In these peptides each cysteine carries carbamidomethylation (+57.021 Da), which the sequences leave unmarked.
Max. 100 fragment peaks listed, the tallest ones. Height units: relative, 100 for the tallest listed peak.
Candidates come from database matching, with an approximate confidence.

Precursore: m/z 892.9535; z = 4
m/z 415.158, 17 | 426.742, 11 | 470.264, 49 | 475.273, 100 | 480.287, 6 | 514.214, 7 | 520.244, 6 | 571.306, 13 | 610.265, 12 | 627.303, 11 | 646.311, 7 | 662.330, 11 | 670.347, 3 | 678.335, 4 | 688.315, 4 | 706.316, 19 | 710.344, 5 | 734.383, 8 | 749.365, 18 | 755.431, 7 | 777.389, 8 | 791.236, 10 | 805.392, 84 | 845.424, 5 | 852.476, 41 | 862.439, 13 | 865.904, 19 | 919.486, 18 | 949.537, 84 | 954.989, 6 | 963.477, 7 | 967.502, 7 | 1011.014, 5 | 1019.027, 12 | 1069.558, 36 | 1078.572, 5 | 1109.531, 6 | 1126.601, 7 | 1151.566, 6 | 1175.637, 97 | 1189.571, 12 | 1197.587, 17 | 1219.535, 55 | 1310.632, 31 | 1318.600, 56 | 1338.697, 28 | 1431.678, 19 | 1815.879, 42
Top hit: FDEKWVPDSDVITQALEEKYPEPPLATPPEK [0.99]
Chemical formula: C164H246N36O53; Precursor error: +5.3 ppm; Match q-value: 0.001; Measured neutral mass: 3567.785 Da; Order not shown by the fragments: F1-K4, P7-D10, L16-K19, L25-A26, P28-K31
Assignments: y9++ = 475.273; y11 = 1175.637; y9 = 949.537; b6 = 805.392; b11 = 1318.600; b10 = 1219.535; y4 = 470.264; y8 = 852.476; y19++ = 1069.558; b22++ = 1310.632; y12 = 1338.697; b12 = 1431.678; b5 = 706.316; y16++ = 919.486; b20++ = 1197.587; y5 = 571.306; b10++ = 610.265; y18++ = 1019.027; y8++ = 426.742; internal PDSDVI = 627.303; a6 = 777.389; y7 = 755.431; internal PDSDV = 514.214; b4 = 520.244; y17++ = 954.989; y10 = 1078.572; b5-H2O = 688.315

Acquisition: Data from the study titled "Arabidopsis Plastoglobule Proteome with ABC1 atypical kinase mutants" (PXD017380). The sample was prepared from Arabidopsis thaliana. Sample conditions: strain: Col-0; time: 2.5 weeks growth; medium: soil, 16 hour photoperiod. Protease for the digest: trypsin. MS instrument: Q Exactive.